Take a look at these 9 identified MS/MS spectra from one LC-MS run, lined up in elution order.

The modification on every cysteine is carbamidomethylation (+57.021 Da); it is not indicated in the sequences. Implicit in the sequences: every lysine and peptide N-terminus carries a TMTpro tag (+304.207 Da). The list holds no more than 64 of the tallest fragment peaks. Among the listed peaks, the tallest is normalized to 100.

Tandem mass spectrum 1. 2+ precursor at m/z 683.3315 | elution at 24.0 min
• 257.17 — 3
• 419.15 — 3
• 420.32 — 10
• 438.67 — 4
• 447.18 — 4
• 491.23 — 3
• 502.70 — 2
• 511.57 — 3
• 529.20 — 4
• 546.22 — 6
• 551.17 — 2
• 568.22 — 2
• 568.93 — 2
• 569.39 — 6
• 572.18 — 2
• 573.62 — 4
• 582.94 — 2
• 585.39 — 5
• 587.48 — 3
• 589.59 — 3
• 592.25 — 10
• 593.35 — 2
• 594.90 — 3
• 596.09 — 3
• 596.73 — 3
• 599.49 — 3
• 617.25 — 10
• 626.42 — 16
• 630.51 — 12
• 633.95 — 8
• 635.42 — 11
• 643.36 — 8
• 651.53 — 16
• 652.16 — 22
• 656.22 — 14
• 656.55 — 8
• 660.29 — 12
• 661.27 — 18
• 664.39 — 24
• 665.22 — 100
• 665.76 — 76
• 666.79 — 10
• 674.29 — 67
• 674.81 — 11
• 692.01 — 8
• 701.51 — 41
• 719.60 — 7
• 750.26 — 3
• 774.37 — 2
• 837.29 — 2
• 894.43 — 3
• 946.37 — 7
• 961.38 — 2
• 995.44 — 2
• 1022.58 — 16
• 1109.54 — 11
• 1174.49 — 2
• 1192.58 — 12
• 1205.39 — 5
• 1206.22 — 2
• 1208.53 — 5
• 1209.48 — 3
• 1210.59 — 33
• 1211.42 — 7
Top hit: DATTGSGQSTH (firm)
PTMs: only the fixed ones; Bonds covered: 9 of 10; Precursor neutral mass: 1364.648 Da
Fragment matches:
m/z 257.17: y2
m/z 420.32: b1
m/z 491.23: b2
m/z 529.20: y5
m/z 592.25: b3
m/z 593.35: b3 13C
m/z 656.22: y7-NH3
m/z 674.29: precursor-H2O^2
m/z 750.26: b5
m/z 774.37: y8
m/z 837.29: b6
m/z 894.43: b7
m/z 946.37: y10
m/z 1022.58: b8
m/z 1109.54: b9
m/z 1192.58: b10-H2O
m/z 1210.59: b10
m/z 1211.42: b10 13C

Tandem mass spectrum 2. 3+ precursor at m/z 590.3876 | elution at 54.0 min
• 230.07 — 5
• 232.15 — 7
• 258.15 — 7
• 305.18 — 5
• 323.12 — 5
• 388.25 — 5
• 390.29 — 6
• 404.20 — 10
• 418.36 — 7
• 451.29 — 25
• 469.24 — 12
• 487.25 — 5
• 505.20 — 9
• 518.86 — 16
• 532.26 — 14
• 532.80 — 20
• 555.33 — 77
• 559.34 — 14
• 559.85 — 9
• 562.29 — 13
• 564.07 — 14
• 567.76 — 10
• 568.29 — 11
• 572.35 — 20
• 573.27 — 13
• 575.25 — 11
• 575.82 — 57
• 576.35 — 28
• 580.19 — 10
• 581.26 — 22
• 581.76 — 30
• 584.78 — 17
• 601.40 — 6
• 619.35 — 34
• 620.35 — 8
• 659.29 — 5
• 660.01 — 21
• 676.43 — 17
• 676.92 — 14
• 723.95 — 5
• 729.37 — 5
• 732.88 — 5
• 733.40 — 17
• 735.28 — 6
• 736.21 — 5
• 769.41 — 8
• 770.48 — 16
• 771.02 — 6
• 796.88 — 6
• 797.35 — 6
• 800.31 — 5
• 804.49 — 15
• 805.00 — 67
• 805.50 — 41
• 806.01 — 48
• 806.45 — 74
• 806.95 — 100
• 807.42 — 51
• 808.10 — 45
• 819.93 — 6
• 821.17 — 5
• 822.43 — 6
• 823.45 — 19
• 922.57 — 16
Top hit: ISVKNPAK (firm)
PTMs: only the fixed ones; Bonds covered: 5 of 7; Precursor neutral mass: 1768.141 Da
Fragment matches:
m/z 390.29: a1
m/z 418.36: b1
m/z 451.29: y1
m/z 487.25: b2-H2O
m/z 505.20: b2
m/z 518.86: b4^2
m/z 575.82: b5^2
m/z 601.40: y3-H2O
m/z 619.35: y3
m/z 620.35: y3 13C
m/z 660.01: b7^2
m/z 676.43: y7^2
m/z 733.40: y4

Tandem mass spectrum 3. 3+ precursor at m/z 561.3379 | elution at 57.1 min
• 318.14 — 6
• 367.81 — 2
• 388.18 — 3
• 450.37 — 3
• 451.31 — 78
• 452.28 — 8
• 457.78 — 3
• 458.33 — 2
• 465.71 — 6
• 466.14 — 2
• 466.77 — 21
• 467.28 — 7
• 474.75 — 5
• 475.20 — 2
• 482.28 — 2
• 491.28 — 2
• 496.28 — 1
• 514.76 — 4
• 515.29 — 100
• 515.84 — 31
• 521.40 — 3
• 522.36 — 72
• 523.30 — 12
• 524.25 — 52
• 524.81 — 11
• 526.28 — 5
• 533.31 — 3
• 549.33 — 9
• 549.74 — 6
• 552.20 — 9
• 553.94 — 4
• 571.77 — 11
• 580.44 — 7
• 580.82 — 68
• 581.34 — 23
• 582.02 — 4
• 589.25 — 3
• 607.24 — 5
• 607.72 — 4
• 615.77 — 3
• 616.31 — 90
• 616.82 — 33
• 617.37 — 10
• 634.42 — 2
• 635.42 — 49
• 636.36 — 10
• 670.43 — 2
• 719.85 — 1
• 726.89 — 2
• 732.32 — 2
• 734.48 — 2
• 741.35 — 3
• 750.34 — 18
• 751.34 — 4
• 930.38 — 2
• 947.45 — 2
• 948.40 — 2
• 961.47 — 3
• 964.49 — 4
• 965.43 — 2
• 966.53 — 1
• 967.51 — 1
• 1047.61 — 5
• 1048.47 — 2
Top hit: GETGTPTVIAK (firm)
PTMs: only the fixed ones; Bonds covered: 5 of 10; Precursor neutral mass: 1680.992 Da
Fragment matches:
m/z 451.31: y1
m/z 452.28: y1 13C
m/z 466.77: y6^2
m/z 474.75: b7^2
m/z 515.29: b8-H2O^2
m/z 522.36: y2
m/z 523.30: y2 13C
m/z 524.25: b8^2
m/z 571.77: b9-H2O^2
m/z 580.82: b9^2
m/z 616.31: b10^2
m/z 635.42: y3
m/z 636.36: y3 13C
m/z 734.48: y4
m/z 750.34: b5
m/z 751.34: b5 13C
m/z 948.40: b7
m/z 1047.61: b8
m/z 1048.47: b8 13C

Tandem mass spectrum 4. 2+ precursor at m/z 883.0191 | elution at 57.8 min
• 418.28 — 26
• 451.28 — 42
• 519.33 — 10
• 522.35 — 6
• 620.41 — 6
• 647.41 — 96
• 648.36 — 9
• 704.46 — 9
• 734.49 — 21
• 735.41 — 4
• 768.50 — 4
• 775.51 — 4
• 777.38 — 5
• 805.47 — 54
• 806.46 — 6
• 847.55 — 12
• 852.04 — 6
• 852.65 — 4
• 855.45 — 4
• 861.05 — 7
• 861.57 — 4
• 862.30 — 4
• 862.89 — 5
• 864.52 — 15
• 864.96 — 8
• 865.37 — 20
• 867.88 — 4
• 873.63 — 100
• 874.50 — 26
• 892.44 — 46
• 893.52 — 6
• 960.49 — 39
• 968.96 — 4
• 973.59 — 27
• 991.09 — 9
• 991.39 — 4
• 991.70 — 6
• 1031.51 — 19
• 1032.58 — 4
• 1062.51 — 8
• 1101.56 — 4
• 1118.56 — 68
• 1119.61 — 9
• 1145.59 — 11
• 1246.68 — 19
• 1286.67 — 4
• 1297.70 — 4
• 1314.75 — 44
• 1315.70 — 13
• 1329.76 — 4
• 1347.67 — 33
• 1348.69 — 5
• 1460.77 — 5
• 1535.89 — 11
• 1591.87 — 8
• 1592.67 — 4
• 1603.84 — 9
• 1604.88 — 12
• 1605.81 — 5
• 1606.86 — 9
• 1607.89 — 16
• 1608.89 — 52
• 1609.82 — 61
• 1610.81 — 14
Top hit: LTTNASPEPVK (firm)
PTMs: only the fixed ones; Bonds covered: 8 of 10; Precursor neutral mass: 1764.024 Da
Fragment matches:
m/z 418.28: b1
m/z 451.28: y1
m/z 519.33: b2
m/z 620.41: b3
m/z 647.41: y3
m/z 648.36: y3 13C
m/z 734.49: b4
m/z 735.41: b4 13C
m/z 777.38: a5
m/z 805.47: b5
m/z 806.46: b5 13C
m/z 855.45: y5-H2O
m/z 864.52: a6
m/z 873.63: y5
m/z 892.44: b6
m/z 893.52: b6 13C
m/z 960.49: y6
m/z 1031.51: y7
m/z 1032.58: y7 13C
m/z 1101.56: b8-NH3
m/z 1118.56: b8
m/z 1119.61: b8 13C
m/z 1145.59: y8
m/z 1246.68: y9
m/z 1286.67: a10
m/z 1297.70: b10-NH3
m/z 1314.75: b10
m/z 1315.70: b10 13C
m/z 1329.76: y10-H2O
m/z 1347.67: y10
m/z 1348.69: y10 13C

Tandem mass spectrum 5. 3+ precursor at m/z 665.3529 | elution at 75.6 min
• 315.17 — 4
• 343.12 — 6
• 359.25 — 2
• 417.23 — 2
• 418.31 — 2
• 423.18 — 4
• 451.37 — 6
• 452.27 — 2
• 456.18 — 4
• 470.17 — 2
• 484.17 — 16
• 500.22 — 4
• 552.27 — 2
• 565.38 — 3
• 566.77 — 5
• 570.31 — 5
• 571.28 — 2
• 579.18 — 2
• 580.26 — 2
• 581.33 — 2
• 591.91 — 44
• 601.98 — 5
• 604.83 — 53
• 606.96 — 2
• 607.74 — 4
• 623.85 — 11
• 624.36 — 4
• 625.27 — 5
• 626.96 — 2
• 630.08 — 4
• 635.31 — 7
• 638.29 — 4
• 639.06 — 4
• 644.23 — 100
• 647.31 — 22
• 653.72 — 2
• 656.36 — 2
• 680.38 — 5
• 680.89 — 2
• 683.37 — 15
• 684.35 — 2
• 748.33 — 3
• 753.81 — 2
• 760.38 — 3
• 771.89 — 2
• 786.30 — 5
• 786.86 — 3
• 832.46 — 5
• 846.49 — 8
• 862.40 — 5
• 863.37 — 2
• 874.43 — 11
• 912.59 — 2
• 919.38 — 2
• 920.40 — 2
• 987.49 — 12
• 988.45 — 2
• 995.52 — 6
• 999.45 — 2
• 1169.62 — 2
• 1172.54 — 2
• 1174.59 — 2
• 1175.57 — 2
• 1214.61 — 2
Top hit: FIPGIYHNLPDTM(ox)R (firm)
PTMs: oxidation on M13; Bonds covered: 8 of 13; Precursor neutral mass: 1993.037 Da
Fragment matches:
m/z 423.18: y3
m/z 500.22: y8^2
m/z 565.38: b2
m/z 566.77: b7^2
m/z 623.85: b8^2
m/z 635.31: y5
m/z 638.29: y10^2
m/z 644.23: b3-H2O
m/z 680.38: b9^2
m/z 748.33: y6
m/z 832.46: b5
m/z 862.40: y7
m/z 863.37: y7 13C
m/z 995.52: b6
m/z 999.45: y8

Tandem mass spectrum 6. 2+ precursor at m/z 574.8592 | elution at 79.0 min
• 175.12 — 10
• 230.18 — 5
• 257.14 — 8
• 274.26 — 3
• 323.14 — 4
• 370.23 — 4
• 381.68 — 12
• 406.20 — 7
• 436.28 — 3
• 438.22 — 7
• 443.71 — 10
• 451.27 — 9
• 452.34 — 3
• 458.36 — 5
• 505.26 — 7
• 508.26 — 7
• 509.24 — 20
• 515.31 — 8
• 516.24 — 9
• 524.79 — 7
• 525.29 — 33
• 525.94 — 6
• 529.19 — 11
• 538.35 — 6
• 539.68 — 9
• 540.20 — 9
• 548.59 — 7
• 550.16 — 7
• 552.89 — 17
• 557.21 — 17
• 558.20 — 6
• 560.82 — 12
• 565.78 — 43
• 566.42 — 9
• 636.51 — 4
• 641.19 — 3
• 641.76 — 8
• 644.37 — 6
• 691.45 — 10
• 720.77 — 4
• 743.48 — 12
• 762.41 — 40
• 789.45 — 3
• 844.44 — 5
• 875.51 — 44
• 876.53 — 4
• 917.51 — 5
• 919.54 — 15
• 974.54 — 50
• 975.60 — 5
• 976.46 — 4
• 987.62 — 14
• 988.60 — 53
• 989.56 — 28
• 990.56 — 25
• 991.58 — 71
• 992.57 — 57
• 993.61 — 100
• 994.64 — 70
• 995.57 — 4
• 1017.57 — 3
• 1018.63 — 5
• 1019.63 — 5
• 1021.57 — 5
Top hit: TVWALVR (firm)
PTMs: only the fixed ones; Bonds covered: 6 of 6; Precursor neutral mass: 1147.704 Da
Fragment matches:
m/z 175.12: y1
m/z 257.14: y2-NH3
m/z 274.26: y2
m/z 370.23: y3-NH3
m/z 406.20: b1
m/z 458.36: y4
m/z 505.26: b2
m/z 565.78: precursor-H2O^2
m/z 644.37: y5
m/z 691.45: b3
m/z 743.48: y6
m/z 762.41: b4
m/z 875.51: b5
m/z 876.53: b5 13C
m/z 974.54: b6
m/z 975.60: b6 13C

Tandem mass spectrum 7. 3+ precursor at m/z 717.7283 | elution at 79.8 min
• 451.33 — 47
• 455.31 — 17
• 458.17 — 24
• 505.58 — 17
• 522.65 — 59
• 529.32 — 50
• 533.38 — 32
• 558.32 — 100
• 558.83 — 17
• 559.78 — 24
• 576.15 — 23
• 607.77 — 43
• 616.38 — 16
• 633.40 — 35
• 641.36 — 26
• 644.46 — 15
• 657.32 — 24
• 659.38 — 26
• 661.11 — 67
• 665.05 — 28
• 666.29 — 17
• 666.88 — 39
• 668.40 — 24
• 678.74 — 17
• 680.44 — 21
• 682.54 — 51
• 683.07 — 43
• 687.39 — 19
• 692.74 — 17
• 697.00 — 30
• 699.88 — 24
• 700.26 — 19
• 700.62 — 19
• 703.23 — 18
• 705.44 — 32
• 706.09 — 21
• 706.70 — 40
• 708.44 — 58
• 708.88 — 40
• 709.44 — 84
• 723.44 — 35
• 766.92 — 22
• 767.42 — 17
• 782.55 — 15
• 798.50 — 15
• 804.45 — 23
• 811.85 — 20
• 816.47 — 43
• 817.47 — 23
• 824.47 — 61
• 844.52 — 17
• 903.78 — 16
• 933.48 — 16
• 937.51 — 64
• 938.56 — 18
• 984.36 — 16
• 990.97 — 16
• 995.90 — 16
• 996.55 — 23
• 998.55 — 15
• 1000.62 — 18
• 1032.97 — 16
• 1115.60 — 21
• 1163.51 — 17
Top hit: VEPGEVEAVLTGHPAVSR (firm)
PTMs: only the fixed ones; Bonds covered: 8 of 17; Precursor neutral mass: 2150.163 Da
Fragment matches:
m/z 529.32: y5
m/z 533.38: b2
m/z 607.77: b9^2
m/z 668.40: y13^2
m/z 687.39: b4
m/z 706.09: b11-H2O^2
m/z 723.44: y7
m/z 798.50: b5-H2O
m/z 816.47: b5
m/z 817.47: b5 13C
m/z 824.47: y8
m/z 937.51: y9
m/z 938.56: y9 13C
m/z 1115.60: b8

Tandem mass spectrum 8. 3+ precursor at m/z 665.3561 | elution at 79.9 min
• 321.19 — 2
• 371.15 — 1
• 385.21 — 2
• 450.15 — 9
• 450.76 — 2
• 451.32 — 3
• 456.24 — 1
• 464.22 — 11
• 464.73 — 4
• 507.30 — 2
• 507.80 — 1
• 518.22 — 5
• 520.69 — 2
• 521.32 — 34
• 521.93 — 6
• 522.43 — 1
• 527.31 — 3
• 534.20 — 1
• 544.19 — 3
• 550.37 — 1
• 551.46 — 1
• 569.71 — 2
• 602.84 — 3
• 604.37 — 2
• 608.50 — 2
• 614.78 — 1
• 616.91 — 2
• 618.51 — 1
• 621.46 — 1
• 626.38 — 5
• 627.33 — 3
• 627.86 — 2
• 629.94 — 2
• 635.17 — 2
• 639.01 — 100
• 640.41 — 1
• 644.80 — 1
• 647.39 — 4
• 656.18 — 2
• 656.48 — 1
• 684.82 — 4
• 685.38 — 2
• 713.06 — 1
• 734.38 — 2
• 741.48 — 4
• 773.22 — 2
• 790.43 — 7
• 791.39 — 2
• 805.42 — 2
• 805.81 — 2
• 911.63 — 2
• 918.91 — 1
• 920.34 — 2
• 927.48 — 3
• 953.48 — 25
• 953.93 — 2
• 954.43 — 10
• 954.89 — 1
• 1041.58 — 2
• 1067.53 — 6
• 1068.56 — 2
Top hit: IWWHNPDDVAAPLR (firm)
PTMs: only the fixed ones; Bonds covered: 8 of 13; Precursor neutral mass: 1993.046 Da
Fragment matches:
m/z 464.22: b4^2 or y12^3
m/z 521.32: b5^2
m/z 527.31: y5
m/z 569.71: b6^2
m/z 602.84: y11^2
m/z 604.37: b2
m/z 626.38: y6
m/z 684.82: b8^2
m/z 734.38: b9^2
m/z 741.48: y7
m/z 790.43: b3
m/z 791.39: b3 13C
m/z 927.48: b4
m/z 953.48: y9
m/z 1067.53: y10
m/z 1068.56: y10 13C

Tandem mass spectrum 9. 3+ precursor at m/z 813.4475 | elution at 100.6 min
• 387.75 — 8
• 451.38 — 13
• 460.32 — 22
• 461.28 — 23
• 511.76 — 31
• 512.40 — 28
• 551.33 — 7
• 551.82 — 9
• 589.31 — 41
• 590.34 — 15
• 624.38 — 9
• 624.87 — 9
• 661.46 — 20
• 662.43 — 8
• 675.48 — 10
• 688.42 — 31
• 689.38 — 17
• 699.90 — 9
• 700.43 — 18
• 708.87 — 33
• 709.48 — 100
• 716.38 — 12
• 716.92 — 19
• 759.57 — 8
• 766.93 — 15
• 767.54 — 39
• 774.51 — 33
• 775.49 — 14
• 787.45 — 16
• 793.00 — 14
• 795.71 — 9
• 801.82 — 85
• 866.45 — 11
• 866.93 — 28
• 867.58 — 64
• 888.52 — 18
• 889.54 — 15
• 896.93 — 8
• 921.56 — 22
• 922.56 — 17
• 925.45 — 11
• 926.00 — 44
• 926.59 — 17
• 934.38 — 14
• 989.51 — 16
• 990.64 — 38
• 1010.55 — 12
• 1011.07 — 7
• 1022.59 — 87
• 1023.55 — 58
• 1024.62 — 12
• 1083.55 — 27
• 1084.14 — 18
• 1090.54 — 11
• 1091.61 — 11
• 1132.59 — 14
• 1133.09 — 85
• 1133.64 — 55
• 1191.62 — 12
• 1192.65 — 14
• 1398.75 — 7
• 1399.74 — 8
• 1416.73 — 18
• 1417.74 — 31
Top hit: GVAEIFTPGATTTSIVEWVR (firm)
PTMs: only the fixed ones; Bonds covered: 12 of 19; Precursor neutral mass: 2437.321 Da
Fragment matches:
m/z 387.75: b5^2
m/z 460.32: y3
m/z 461.28: b2
m/z 589.31: y4
m/z 590.34: y4 13C
m/z 624.38: b10^2
m/z 661.46: b4
m/z 662.43: b4 13C
m/z 688.42: y5
m/z 689.38: y5 13C
m/z 699.90: y13-H2O^2
m/z 708.87: y13^2
m/z 716.38: b12-H2O^2
m/z 759.57: y14^2
m/z 766.93: b13-H2O^2
m/z 774.51: b5
m/z 775.49: b5 13C
m/z 888.52: y7
m/z 921.56: b6
m/z 926.00: b16^2
m/z 989.51: y8 or y18^2
m/z 1022.59: b7
m/z 1023.55: b7 13C
m/z 1090.54: y9
m/z 1133.09: b19^2
m/z 1191.62: y10
m/z 1398.75: y13-H2O
m/z 1399.74: y13-NH3
m/z 1416.73: y13

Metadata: The sample derives from Streptomyces formicae. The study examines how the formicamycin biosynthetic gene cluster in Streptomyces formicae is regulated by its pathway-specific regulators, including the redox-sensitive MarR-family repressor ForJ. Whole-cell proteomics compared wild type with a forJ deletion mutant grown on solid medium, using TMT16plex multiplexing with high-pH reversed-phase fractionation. Sample details: material: whole-cell biomass; medium: SFM agar; time: 5 days growth. Protease for the digest: trypsin. Setup: Orbitrap Eclipse, CID. MS2 resolution: low (0.5 m/z tolerance).